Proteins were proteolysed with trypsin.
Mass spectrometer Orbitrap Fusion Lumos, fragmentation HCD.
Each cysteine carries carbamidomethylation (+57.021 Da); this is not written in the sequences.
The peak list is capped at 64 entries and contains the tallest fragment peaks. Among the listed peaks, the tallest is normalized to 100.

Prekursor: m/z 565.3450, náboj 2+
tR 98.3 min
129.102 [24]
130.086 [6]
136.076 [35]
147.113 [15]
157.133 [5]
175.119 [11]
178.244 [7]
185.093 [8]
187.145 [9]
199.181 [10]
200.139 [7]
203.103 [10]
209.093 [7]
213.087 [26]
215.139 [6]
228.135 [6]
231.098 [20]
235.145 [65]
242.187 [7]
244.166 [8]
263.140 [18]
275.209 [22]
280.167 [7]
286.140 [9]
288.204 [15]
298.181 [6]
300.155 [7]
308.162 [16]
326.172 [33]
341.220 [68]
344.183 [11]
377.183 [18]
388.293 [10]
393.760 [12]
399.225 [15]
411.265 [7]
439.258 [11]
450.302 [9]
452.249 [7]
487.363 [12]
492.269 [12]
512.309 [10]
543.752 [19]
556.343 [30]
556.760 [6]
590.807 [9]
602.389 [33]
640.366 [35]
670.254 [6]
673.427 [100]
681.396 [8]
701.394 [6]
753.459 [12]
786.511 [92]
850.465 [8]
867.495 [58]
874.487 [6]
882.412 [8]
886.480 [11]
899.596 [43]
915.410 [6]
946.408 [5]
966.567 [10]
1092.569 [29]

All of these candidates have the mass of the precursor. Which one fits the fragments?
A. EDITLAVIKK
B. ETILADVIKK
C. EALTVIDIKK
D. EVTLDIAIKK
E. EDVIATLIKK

It is B, ETILADVIKK.

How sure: confident, 99%
Interpreted peaks:
147.11,y1 +K
275.21,y2 +K
388.29,y3 +I
487.36,y4 +V
602.39,y5 +D
673.43,y6 +A
786.51,y7 +L
393.76,y7²⁺
899.60,y8 +I
450.30,y8²⁺
231.10,b2 +ET
344.18,b3 +I
129.10,y1-H2O
130.09,y1-NH3
213.09,b2-H2O
326.17,b3-H2O
439.26,b4-H2O
203.10,a2
556.34,prec-H2O²⁺
187.15,internal TI-CO
215.14,internal TI
242.19,internal IK
286.14,internal ADV
300.16,internal LAD
399.23,internal LADV